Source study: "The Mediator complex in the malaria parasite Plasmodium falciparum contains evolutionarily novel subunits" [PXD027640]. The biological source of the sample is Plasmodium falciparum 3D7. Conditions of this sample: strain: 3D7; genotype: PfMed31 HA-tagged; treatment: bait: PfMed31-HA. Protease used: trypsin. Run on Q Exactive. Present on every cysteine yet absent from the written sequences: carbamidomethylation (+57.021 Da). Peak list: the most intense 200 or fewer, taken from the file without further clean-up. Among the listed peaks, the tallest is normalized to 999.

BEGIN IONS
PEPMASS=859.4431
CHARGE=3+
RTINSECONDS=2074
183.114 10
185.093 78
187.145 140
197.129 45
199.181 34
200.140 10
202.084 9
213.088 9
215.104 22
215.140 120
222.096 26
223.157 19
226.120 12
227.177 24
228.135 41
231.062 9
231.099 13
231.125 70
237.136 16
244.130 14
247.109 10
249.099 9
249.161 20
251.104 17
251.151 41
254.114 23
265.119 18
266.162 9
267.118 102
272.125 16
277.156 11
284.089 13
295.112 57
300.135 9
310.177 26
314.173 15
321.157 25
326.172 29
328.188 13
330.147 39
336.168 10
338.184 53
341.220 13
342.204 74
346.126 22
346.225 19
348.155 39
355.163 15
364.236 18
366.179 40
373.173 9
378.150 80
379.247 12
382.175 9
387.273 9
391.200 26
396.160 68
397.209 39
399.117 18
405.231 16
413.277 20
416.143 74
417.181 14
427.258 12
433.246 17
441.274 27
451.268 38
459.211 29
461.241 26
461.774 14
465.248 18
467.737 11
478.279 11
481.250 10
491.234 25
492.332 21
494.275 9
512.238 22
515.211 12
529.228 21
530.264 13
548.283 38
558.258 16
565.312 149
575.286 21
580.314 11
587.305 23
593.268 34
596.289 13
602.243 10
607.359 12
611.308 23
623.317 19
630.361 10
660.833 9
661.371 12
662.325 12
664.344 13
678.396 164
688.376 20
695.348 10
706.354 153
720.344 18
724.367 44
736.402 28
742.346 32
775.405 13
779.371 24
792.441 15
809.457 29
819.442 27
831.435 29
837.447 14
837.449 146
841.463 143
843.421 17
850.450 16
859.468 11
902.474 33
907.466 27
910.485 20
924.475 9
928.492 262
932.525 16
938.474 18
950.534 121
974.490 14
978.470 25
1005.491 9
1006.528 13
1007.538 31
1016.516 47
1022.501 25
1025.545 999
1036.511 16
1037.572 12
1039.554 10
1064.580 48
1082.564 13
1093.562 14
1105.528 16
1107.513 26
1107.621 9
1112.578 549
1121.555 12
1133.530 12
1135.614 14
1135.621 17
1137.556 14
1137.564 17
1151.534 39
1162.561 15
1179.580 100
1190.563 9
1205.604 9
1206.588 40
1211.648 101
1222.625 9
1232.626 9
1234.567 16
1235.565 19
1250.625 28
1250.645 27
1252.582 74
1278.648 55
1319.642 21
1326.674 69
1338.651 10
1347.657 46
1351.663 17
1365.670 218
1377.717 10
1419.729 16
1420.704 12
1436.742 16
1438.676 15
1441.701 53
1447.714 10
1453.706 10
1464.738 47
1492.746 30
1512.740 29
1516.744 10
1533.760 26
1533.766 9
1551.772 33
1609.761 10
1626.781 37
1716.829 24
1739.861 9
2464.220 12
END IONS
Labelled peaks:
int(SP): 185.093
a2: 187.145
b2-H2O: 197.129
int(LI-CO): 199.181
int(IN-CO): 200.140
int(TE-H2O): 213.088
int(DV): 215.104
b2: 215.140
int(HL-CO): 223.157
int(LI): 227.177
int(IN): 228.135
int(DD): 231.062
int(TE): 231.099
int(DK): 244.130
int(YI-CO): 249.161
int(SY): 251.104
int(HL): 251.151
int(SPS-H2O): 254.114
int(KH): 266.162
int(SPS): 272.125
int(YI): 277.156
y2-NH3: 321.157
b3-H2O: 326.172
int(PSY-H2O): 330.147
y2: 338.184
int(LIN): 341.220
int(TED): 346.126
int(PSY): 348.155
int(EDK-H2O): 355.163
int(HLI): 364.236
int(EDK): 373.173
int(KHL): 379.247
int(YIN): 391.200
int(NADD): 416.143
y3: 451.268
b4: 459.211
int(PSYI): 461.241
int(HLIN): 478.279
int(KHLI): 492.332
int(DKHL): 494.275
y4-NH3: 548.283
y4: 565.312
int(PSYIN): 575.286
b5: 587.305
y5-NH3: 661.371
y5: 678.396
b6-H2O: 706.354
b6: 724.367
a7: 809.457
b7-H2O: 819.442
b7: 837.449
y6: 841.463
y7-H2O: 910.485
y7: 928.492
b8-H2O: 932.525
b8: 950.534
y8-H2O: 1007.538
y8: 1025.545
b9: 1064.580
a10: 1107.621
y9: 1112.578
b10: 1135.614
y10: 1211.648
b11-H2O: 1232.626
b11: 1250.645
y11: 1326.674
b12-H2O: 1347.657
b12: 1365.670
a13: 1436.742
y12: 1441.701
b13-NH3: 1447.714
b13: 1464.738
y13: 1512.740
b14-H2O: 1533.760
b14: 1551.772
y14-NH3: 1609.761
y14: 1626.781
y15: 1739.861
Sequences that fit:
1. ITEDKHLINADDVSPSYINLYR, 90%
Mods: none
Chemical formula: C114H178N30O38
Mass error: +6.1 ppm
Cleavages seen: 18 of 21
Protein: High molecular weight rhoptry protein 2 (RhopH2, C0H571)
Residues: 412-433
Taxon: Plasmodium falciparum
Measured neutral mass: 2575.307 Da
Probably co-isolated: MYTIVEHVMVDSYK [z=2] - b2 295.112, y2 310.177, b3 396.160, y3 397.209, y4 512.238, y5 611.308, y6 742.346, y8 978.470, y9 1107.513, y10 1206.588